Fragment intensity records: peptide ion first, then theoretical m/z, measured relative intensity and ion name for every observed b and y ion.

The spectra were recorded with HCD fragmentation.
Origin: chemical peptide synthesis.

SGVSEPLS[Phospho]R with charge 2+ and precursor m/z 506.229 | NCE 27
145.06 | 7 = b2
175.12 | 4 = y1
244.13 | 29 = b3
276.63 | 5 = y4++
331.16 | 10 = b4
342.12 | 3 = y2
384.67 | 2 = y6++
434.20 | 4 = y7++
460.20 | 8 = b5
552.25 | 43 = y4
670.34 | 100 = b7
681.30 | 7 = y5
768.33 | 64 = y6
867.40 | 2 = y7

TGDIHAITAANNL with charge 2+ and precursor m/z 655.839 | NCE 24
132.10 | 12 = y1
159.08 | 5 = b2
246.14 | 32 = y2
274.10 | 8 = b3
360.19 | 18 = y3
431.22 | 10 = y4
440.73 | 12 = b9++
476.25 | 15 = b10++
502.26 | 8 = y5
524.25 | 15 = b5
533.27 | 30 = b11++
590.29 | 100 = b12++
595.28 | 18 = b6
603.31 | 15 = y6
708.37 | 58 = b7
809.42 | 25 = b8
880.45 | 38 = b9
924.49 | 2 = y9
951.49 | 55 = b10
1065.53 | 48 = b11
1179.58 | 12 = b12

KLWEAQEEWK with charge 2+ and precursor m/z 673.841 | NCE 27
147.11 | 22 = y1
242.19 | 29 = b2
333.19 | 53 = y2
428.27 | 13 = b3
462.23 | 8 = y3
553.25 | 8 = y8++
557.31 | 8 = b4
591.28 | 10 = y4
600.79 | 2 = b9++
609.79 | 2 = y9++
628.35 | 7 = b5
719.34 | 11 = y5
756.40 | 5 = b6
790.37 | 31 = y6
885.45 | 8 = b7
919.42 | 34 = y7
1014.49 | 34 = b8
1105.49 | 100 = y8
1200.57 | 13 = b9
1218.58 | 47 = y9

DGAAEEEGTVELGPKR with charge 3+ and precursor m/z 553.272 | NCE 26
173.06 | 29 = b2
175.12 | 2 = y1
244.09 | 41 = b3
285.69 | 1 = y5++
315.13 | 12 = b4
399.75 | 2 = y7++
400.27 | 1 = y3
444.17 | 5 = b5
450.27 | 2 = y8++
457.29 | 7 = y4
478.78 | 17 = y9++
543.30 | 22 = y10++
570.37 | 5 = y5
573.22 | 2 = b6
607.82 | 51 = y11++
672.34 | 74 = y12++
699.41 | 6 = y6
707.86 | 100 = y13++
743.38 | 12 = y14++
771.89 | 1 = y15++
798.48 | 3 = y7
899.53 | 1 = y8
956.55 | 4 = y9
1085.59 | 2 = y10

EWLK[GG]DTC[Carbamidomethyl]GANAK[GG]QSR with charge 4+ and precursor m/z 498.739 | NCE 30
175.12 | 20 = y1
262.15 | 42 = y2
316.13 | 11 = b2
316.68 | 8 = y4++
352.20 | 19 = y5++
390.21 | 100 = y3
409.22 | 22 = y6++
429.21 | 5 = b3
441.20 | 5 = y11+++
444.74 | 16 = y7++
473.25 | 34 = y8++
521.91 | 19 = y12+++
553.26 | 56 = y9++
559.61 | 17 = y13+++
603.79 | 12 = y10++
632.35 | 54 = y4
703.38 | 44 = y5
782.37 | 9 = y12++
817.43 | 40 = y6
888.46 | 8 = y7
945.49 | 21 = y8

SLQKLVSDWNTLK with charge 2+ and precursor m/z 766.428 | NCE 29
147.11 | 40 = y1
260.20 | 27 = y2
329.18 | 12 = b3
361.24 | 16 = y3
457.28 | 13 = b4
475.29 | 12 = y4
570.36 | 30 = b5
636.83 | 25 = b11++
661.37 | 57 = y5
669.43 | 38 = b6
756.46 | 5 = b7
776.39 | 18 = y6
863.43 | 96 = y7
871.49 | 44 = b8
962.49 | 100 = y8
1057.57 | 20 = b9
1075.58 | 85 = y9
1272.66 | 24 = b11
1385.74 | 25 = b12

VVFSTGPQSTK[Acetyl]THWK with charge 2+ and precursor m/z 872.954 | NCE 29
147.11 | 9 = y1
199.14 | 71 = b2
333.19 | 24 = y2
346.21 | 22 = b3
433.24 | 9 = b4
470.25 | 22 = y3
571.30 | 23 = y4
577.80 | 40 = y9++
591.31 | 3 = b6
606.31 | 39 = y10++
656.84 | 44 = y11++
700.35 | 38 = y12++
741.40 | 16 = y5
773.89 | 68 = y13++
823.42 | 12 = y14++
842.45 | 20 = y6
929.48 | 42 = y7
1057.54 | 7 = y8
1154.60 | 79 = y9
1211.62 | 100 = y10
1312.66 | 35 = y11
1399.70 | 36 = y12
1412.72 | 3 = b13
1546.76 | 22 = y13